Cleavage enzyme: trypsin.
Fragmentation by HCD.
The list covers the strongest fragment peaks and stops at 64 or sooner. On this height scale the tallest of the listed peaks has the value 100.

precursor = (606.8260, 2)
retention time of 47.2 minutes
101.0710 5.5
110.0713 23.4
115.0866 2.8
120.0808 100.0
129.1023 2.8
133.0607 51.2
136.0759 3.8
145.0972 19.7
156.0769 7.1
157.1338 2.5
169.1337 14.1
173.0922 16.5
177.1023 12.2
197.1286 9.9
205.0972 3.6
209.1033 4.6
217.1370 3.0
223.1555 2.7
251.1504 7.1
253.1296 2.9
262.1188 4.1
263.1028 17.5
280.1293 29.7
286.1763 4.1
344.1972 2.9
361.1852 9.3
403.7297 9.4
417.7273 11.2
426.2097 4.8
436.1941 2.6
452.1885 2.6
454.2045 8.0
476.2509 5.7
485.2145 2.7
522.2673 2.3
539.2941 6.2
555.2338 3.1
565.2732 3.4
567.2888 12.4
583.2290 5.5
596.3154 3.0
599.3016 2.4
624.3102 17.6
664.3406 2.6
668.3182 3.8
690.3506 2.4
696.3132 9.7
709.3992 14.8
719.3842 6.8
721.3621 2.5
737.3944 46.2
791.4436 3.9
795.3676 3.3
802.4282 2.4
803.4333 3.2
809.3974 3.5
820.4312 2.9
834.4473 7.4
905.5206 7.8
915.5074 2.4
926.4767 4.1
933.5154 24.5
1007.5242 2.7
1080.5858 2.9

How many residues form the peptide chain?
Residue count: 12.

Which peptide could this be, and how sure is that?
GGTTHLGLPVFN (99%)

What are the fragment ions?
110.0713,Imm-H
120.0808,Imm-F
133.0607,y1
169.1337,internal-PV-CO
197.1286,internal-PV
223.1555,internal-HL-CO
251.1504,internal-HL
262.1188,y2-H2O
263.1028,y2-NH3
280.1293,y2
344.1972,internal-PVF
361.1852,y3-H2O
417.7273,b9²⁺
426.2097,a5
436.1941,b5-H2O
454.2045,b5
476.2509,y4
539.2941,a6
567.2888,b6
596.3154,a7
624.3102,b7
709.3992,a8
719.3842,b8-H2O
737.3944,b8
834.4473,b9
905.5206,a10
915.5074,b10-H2O
933.5154,b10
1080.5858,b11